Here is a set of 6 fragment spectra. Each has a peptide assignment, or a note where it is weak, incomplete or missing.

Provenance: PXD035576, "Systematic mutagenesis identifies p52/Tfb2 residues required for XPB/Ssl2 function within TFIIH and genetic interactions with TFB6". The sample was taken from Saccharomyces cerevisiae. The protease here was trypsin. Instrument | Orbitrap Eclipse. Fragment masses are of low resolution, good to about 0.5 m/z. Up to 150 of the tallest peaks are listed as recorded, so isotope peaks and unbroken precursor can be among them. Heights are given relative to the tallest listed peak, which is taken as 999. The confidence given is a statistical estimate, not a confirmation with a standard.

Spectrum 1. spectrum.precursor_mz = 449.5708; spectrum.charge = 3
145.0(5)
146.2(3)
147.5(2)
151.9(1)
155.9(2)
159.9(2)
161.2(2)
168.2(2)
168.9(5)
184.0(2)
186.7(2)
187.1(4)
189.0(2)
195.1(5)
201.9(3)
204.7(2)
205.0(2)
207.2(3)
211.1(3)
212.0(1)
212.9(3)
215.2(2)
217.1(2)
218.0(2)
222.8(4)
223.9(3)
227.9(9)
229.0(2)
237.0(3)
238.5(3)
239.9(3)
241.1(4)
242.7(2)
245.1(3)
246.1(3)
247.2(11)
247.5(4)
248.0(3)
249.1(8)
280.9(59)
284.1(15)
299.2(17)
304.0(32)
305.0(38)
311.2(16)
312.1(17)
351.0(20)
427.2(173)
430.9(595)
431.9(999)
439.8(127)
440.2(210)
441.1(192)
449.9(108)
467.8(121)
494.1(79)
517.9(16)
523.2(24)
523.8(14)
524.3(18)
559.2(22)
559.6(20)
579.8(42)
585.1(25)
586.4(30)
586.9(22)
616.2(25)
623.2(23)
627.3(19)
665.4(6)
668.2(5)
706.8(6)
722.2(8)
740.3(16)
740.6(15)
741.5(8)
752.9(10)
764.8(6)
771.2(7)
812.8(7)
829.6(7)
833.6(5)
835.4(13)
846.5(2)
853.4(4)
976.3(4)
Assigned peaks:
y4	494.1
y5++	304.0
y9++	523.2
y10++	579.8
b8++	427.2
b11++	586.9
First choice: STLPIDLLESCR (highly likely)
Taxon: Saccharomyces cerevisiae

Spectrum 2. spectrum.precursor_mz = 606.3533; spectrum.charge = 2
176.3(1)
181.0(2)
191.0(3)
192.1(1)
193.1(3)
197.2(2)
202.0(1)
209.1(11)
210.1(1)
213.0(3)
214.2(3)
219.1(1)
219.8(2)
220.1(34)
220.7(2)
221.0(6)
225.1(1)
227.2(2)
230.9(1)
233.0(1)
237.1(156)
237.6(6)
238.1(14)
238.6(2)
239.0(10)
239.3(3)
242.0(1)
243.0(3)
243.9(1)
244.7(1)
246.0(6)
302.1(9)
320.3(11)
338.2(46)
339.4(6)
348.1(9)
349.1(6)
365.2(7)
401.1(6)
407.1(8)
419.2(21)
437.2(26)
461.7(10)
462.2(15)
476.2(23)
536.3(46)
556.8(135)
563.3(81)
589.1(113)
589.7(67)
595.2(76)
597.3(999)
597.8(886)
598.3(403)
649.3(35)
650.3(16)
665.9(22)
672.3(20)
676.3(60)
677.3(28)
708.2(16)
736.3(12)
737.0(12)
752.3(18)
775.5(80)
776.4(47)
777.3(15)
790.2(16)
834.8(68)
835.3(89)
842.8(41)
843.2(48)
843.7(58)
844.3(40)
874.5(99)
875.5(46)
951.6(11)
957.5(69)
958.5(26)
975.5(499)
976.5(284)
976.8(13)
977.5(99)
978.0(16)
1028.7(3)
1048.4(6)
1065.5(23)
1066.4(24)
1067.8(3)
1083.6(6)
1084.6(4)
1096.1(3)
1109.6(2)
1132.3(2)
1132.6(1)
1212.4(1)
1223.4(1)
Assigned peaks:
y4	476.2
y5	563.3
y6	676.3
y7	775.5
y8	874.5
y9	975.5
y10++	556.8
b2	237.1
b3	338.2
b4	437.2
b5	536.3
b6	649.3
b10	1065.5
y9-H2O	957.5
b2-NH3	220.1
b4-H2O	419.2
prec-H2O++	597.3
b6 isotope	650.3
y6 isotope	677.3
y7 isotope	776.4
y8 isotope	875.5
y9 isotope	976.5
First choice: VHTVVLSTIDK (almost certain)
Bonds covered: 8 of 10
Taxon: Saccharomyces cerevisiae
Order not shown by the fragments: T8-D10

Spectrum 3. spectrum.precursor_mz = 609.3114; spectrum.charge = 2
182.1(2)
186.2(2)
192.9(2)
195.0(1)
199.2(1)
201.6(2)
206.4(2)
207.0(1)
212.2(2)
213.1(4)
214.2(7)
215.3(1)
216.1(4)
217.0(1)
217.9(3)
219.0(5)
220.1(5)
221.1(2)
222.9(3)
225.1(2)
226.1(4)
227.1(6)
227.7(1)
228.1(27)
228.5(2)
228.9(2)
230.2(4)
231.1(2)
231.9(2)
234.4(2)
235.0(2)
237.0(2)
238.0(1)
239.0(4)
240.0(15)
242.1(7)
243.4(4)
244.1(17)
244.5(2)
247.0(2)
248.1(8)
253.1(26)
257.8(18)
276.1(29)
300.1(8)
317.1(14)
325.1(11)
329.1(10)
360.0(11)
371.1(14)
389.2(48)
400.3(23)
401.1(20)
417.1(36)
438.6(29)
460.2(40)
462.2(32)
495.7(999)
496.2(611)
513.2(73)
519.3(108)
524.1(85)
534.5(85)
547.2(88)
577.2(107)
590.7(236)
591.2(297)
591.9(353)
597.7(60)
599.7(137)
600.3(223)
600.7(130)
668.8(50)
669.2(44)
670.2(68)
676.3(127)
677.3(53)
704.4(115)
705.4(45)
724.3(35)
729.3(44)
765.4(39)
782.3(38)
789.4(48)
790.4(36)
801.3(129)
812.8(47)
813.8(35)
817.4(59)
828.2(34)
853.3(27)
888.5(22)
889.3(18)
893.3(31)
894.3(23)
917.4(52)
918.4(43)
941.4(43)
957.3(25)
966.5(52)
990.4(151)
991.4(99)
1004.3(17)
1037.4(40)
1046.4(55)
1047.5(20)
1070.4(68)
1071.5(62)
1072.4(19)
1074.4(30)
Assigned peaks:
y2	276.1
y7	765.4
y8	893.3
y9	990.4
y9++	495.7
b2	228.1
b7	724.3
b8-H2O	853.3
prec-H2O++	600.3
y9 isotope	991.4
First choice: NLPQDVGFAEK (less likely); alternatively GGLPGADDLFQK (less likely)
Another sequence also explains some of the peaks.

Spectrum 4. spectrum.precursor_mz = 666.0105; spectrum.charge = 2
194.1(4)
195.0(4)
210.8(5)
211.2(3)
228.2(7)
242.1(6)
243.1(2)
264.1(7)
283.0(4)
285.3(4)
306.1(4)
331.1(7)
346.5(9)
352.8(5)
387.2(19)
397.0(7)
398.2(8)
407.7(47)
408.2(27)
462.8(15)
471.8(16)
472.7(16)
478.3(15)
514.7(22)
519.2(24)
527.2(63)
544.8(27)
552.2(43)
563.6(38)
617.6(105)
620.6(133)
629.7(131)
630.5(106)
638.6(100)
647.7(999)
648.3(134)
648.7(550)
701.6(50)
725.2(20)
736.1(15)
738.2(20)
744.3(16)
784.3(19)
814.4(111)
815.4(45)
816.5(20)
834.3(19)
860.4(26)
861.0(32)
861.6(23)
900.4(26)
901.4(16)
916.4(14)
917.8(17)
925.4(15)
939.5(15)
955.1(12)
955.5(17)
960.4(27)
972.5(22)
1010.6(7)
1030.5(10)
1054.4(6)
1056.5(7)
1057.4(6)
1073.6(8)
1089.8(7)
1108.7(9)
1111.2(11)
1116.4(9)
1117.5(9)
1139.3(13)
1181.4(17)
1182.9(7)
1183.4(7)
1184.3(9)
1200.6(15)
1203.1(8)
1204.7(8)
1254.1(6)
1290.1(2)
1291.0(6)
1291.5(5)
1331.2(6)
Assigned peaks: nothing assigned
First choice: no confident match

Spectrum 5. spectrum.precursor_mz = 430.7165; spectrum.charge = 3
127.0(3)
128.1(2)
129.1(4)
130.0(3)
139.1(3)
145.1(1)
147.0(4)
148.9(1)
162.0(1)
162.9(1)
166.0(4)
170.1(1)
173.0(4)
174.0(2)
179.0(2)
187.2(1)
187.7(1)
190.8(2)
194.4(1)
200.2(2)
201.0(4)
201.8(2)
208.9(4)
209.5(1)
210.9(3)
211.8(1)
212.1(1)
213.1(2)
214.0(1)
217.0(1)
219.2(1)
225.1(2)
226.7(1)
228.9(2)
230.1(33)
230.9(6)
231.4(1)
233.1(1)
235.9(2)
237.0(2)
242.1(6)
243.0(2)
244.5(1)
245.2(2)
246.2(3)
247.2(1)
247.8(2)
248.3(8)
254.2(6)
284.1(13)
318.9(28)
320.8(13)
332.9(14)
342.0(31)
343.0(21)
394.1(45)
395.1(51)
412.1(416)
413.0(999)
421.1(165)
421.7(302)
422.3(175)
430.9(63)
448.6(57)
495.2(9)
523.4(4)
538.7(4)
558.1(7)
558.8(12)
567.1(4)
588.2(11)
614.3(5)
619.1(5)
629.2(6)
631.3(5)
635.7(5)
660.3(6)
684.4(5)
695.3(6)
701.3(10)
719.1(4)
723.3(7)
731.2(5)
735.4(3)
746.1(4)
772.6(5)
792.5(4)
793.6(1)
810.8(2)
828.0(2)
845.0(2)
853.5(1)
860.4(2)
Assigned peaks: nothing assigned
First choice: none found

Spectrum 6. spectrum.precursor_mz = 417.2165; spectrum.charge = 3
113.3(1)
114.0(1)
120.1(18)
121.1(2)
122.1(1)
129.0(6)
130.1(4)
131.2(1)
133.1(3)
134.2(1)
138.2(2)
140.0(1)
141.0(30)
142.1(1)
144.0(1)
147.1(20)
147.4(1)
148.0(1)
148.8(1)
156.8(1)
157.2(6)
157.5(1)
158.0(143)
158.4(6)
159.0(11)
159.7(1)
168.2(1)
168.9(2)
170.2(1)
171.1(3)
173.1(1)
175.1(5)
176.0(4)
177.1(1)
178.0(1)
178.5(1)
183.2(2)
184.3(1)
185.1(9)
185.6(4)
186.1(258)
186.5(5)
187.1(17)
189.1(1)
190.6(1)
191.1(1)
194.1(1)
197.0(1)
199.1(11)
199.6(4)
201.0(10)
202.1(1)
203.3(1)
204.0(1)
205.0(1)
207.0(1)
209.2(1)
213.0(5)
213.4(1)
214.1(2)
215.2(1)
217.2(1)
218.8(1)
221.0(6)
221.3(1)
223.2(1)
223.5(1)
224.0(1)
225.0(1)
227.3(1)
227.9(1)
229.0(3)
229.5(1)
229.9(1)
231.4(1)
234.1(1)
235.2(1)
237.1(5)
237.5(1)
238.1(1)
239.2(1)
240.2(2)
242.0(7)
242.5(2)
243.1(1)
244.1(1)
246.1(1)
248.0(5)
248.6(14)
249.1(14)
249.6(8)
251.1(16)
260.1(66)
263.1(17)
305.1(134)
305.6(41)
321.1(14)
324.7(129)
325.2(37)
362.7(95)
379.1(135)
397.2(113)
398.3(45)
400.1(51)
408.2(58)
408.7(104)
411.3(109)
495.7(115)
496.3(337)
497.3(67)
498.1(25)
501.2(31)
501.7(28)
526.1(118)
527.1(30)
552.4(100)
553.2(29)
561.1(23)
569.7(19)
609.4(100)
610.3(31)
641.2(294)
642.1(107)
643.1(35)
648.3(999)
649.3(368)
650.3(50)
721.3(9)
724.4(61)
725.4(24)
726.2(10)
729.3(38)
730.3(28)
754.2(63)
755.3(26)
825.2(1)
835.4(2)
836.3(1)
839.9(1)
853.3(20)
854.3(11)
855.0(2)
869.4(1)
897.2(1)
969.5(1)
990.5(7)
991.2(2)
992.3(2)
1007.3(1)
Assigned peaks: nothing assigned
First choice: not identified